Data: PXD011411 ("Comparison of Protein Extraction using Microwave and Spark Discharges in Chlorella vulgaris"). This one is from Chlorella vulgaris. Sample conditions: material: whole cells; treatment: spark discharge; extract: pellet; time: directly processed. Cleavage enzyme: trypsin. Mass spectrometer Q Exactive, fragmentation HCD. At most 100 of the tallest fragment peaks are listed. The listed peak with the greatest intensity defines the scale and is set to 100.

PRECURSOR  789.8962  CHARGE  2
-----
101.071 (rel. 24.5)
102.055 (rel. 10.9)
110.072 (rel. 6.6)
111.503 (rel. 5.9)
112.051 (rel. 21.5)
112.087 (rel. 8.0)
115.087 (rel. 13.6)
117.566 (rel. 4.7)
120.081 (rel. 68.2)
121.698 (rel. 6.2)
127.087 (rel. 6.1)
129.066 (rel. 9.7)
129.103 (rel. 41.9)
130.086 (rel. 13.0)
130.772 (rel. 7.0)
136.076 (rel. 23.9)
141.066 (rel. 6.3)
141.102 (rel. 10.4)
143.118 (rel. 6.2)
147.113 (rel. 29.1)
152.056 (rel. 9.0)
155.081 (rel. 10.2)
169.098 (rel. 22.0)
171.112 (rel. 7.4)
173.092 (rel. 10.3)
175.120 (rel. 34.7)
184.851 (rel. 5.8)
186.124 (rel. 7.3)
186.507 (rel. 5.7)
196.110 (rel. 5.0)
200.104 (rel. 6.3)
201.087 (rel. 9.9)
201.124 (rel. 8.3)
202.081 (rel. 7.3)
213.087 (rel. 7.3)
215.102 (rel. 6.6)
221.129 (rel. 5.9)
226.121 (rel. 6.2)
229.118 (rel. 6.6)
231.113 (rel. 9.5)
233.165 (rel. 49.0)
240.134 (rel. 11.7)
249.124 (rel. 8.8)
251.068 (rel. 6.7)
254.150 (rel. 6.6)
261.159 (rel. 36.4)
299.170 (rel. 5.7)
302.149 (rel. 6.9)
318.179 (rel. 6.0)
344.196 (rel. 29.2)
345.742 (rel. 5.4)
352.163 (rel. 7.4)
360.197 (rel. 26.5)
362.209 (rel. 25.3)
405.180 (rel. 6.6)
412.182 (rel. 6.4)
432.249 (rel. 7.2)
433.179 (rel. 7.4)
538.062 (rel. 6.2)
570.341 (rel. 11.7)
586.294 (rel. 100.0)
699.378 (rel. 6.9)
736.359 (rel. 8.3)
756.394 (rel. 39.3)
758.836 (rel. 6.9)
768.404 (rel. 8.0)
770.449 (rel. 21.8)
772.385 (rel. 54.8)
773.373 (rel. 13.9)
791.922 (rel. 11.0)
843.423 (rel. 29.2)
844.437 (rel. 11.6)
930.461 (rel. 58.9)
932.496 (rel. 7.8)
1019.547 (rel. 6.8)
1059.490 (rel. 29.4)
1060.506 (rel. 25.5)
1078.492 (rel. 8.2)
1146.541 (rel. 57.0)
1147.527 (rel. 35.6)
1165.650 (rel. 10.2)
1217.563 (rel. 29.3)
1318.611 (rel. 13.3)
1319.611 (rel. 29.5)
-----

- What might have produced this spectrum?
  LFTASESSGLPEGQR (very likely, 90%)

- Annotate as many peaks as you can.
  586.294,y5
120.081,Imm-F
930.461,y9
1146.541,y11
233.165,a2
756.394,y7
261.159,b2
175.120,y1
1059.490,y10
1217.563,y12
344.196,b3-18
843.423,y8
360.197,y3
362.209,b3
101.071,Imm-Q
1318.611,y13
102.055,Imm-E
173.092,TA internal
155.081,TA-18 internal
231.113,FT-18 internal
249.124,FT internal
736.359,b7
112.087,Imm-R-17
171.112,GL internal
699.378,y6
412.182,PEGQ internal
143.118,GL-28 internal
221.129,FT-28 internal

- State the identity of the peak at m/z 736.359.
  The peak at m/z 736.359 is b7: the first 7 residues (LFTASES), charge 1+.